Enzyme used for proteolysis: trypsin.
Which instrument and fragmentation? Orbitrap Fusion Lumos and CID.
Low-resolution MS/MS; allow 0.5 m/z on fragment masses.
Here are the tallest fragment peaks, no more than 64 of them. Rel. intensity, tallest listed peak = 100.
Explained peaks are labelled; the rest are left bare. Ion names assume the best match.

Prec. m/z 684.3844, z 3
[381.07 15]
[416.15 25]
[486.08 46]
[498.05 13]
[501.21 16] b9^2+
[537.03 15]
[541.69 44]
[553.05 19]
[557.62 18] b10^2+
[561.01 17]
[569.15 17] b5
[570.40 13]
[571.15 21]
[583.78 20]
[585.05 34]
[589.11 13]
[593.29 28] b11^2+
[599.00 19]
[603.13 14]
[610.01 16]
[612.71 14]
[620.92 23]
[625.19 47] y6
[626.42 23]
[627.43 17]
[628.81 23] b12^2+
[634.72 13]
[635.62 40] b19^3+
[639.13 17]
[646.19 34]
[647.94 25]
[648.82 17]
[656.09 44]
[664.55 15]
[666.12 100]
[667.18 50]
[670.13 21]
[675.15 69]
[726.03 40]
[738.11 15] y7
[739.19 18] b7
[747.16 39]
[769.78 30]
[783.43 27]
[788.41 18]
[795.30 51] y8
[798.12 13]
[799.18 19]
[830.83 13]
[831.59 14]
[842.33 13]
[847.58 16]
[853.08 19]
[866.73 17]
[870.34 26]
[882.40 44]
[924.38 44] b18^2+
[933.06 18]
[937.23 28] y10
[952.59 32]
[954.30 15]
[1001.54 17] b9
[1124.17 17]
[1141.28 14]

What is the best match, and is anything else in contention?
RIADLGIDFLAAGIGNIHGK
Estimated probability: 99%
Also possible: -

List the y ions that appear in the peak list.
y6, y7, y8 and y10.

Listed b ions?
b5, b7, b9, b10, b11, b12, b18 and b19.

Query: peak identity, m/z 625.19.
mz=625.19; ion=y6; description=the last 6 residues (GNIHGK), charge 1+

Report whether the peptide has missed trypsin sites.
1: after R1.